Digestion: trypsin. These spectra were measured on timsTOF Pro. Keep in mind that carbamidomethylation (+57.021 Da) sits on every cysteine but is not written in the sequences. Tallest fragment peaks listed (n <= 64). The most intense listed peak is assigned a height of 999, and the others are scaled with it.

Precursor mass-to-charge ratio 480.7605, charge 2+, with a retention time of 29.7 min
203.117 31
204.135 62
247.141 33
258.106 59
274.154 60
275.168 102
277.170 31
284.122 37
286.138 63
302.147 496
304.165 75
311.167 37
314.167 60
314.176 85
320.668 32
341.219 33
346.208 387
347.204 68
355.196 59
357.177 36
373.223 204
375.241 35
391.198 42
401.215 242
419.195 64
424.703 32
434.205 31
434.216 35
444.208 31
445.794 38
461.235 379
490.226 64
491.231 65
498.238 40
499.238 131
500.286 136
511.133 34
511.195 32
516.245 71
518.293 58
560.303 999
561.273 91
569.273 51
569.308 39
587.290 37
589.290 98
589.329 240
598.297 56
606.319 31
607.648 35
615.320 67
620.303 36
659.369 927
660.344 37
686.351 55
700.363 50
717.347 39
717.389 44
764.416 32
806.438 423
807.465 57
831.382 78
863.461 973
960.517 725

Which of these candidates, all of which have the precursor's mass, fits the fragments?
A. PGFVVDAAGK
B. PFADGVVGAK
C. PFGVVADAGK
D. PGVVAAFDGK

PGFVVDAAGK, candidate A. Matched b and y fragment ions: 13 for A, 4 for B, 10 for C and 3 for D.

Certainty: confident, 99%
Peak assignments:
* 204.135 = y2
* 275.168 = y3
* 346.208 = y4
* 461.235 = y5
* 560.303 = y6
* 659.369 = y7
* 806.438 = y8
* 863.461 = y9
* 302.147 = b3
* 401.215 = b4
* 500.286 = b5
* 615.320 = b6
* 686.351 = b7
* 444.208 = y5-NH3
* 274.154 = a3
* 373.223 = a4
* 960.517 = parent
* 247.141 = int(FV)
* 258.106 = int(DAA)
* 286.138 = int(VDA)
* 304.165 = int(GFV)
* 357.177 = int(VDAA)